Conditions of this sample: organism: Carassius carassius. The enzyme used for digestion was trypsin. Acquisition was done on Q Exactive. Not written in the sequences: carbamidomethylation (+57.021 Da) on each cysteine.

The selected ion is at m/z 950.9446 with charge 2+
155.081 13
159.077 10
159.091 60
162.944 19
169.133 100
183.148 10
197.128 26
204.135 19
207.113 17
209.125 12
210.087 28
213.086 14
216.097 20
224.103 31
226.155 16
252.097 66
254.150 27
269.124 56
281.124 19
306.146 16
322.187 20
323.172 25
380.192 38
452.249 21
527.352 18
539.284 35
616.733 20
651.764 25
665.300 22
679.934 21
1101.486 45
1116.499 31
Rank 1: NGPVGVFEWDNFSFGTK (prob. 0.70) / something unlisted (prob. 0.30)
Neutral mass: 1899.875 Da
Explained peaks: imm(W) (159.091) | b3-NH3 (252.097) | internal GPV (254.150) | b3 (269.124) | internal FGT (306.146) | y4 (452.249) | y5 (539.284) | b10 (1101.486)